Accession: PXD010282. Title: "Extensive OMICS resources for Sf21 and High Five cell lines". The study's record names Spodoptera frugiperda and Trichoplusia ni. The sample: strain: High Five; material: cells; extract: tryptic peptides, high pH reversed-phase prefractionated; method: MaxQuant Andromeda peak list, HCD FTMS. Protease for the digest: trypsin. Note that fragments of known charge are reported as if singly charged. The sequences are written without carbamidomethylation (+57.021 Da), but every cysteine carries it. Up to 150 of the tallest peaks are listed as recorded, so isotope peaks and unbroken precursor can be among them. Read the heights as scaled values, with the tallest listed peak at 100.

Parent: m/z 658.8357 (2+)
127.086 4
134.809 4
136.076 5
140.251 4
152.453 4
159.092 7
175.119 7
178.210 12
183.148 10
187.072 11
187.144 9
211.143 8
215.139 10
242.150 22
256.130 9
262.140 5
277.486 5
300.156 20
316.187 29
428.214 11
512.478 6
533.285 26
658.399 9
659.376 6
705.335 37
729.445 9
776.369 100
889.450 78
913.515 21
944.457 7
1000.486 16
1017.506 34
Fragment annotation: 159.092 -> Imm-W, 175.119 -> y1, 187.072 -> b2, 242.150 -> LQ internal, 300.156 -> b3, 428.214 -> b4, 533.285 -> y4, 705.335 -> y6, 776.369 -> y7, 889.450 -> y8, 1000.486 -> y9-NH3, 1017.506 -> y9
Possible peptides:
- DALQLAGDAWTR: high
PTMs: none; Formula: C57H89N17O19; Calculated monoisotopic mass: 1315.6521 Da; Mass error: +3.6 ppm; Intensity explained: 67%